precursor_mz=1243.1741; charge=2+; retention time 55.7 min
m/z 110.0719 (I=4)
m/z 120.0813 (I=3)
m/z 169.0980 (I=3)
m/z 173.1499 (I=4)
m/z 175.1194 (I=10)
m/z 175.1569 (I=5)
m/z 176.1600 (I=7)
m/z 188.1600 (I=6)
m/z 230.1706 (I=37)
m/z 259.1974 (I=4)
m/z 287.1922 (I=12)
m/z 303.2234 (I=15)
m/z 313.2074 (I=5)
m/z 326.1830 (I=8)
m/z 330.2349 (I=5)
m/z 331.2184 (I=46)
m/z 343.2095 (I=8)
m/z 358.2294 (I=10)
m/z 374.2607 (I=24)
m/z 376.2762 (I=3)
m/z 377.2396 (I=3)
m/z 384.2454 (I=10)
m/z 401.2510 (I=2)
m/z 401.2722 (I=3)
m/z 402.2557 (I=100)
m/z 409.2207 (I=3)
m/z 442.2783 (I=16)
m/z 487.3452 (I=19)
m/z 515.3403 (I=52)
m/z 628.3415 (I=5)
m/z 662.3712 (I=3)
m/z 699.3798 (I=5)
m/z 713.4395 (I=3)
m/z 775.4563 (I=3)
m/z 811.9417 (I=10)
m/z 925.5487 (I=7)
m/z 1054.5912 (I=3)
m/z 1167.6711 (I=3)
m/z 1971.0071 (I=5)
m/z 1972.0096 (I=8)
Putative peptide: (tmt)-TALPTSGSSTGELELLAGEVPAR
Conf.: 99%
Alternative assignments: none found
Theoretical neutral mass: 2484.3274 Da
Intensity explained: 81%
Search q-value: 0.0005
Source protein: Epsin-1 (Epn1, Q80VP1)
Position in protein: 411-433
Species: Mus musculus
Measured neutral mass: 2484.334 Da
Order taken from the database: P4-T5, S6-E12, G18-E19, P21-A22
Fragment assignments: 169.0980 (int. PA); 175.1194 (y1); 230.1706 (cleaved tag); 303.2234 (a1); 326.1830 (y3-NH3); 331.2184 (b1); 343.2095 (y3); 374.2607 (a2); 384.2454 (b2-H2O); 402.2557 (b2); 442.2783 (y4); 487.3452 (a3); 515.3403 (b3); 628.3415 (y6); 699.3798 (y7); 713.4395 (b5); 925.5487 (y9); 1054.5912 (y10); 1167.6711 (y11); 1971.0071 (y20); 1972.0096 (y20 isotope)

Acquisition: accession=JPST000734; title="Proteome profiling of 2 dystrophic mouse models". Sample origin: Mus musculus. Sample conditions: strain: C57BL/6 background; material: tibialis anterior muscle; health: mixed: healthy and Duchenne muscular dystrophy models; time: 16 weeks of age; multiplexed genotypes: wild type, mdx, mdx52 (3 mice each); fraction: IEF fraction 34. The digesting enzyme was trypsin. Instrument and fragmentation method: Q Exactive, HCD.